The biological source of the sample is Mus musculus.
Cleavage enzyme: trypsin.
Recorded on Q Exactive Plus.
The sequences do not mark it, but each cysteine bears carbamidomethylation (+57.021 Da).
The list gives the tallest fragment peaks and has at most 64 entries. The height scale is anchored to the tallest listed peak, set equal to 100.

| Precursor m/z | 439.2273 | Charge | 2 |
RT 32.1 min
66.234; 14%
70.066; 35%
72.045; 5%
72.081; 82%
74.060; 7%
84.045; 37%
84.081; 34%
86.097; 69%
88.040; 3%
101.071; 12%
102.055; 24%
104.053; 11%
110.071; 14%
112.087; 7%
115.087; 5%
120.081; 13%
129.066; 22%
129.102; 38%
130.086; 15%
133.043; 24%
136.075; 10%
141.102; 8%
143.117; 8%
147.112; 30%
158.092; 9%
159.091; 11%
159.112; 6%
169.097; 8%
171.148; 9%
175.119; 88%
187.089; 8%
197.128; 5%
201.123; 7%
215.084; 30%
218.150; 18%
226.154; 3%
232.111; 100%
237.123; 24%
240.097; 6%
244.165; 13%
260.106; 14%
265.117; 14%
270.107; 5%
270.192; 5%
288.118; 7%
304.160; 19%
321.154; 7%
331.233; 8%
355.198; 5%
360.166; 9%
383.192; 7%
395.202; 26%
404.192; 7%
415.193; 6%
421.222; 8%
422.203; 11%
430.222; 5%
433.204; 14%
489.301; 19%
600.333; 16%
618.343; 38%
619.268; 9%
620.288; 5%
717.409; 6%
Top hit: CVEGTLAK (99%)
Monoisotopic mass: 876.4375 Da | Precursor mass error: +2.9 ppm | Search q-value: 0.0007 | Residues whose order the peaks leave open: G4-T5
Ion assignments: V immonium at 72.081; T immonium at 74.060; E-18 immonium at 84.045; K-17 immonium at 84.081; L/I immonium at 86.097; E immonium at 102.055; y1-18 at 129.102; y1-17 at 130.086; a1 at 133.043; y1 at 147.112; y2-17 at 201.123; y2 at 218.150; a2 at 232.111; b2 at 260.106; int(EGT-18) at 270.107; int(EGT) at 288.118; y3 at 331.233; p-18^2+ at 430.222; y5 at 489.301; y6-18 at 600.333; y6 at 618.343; y7 at 717.409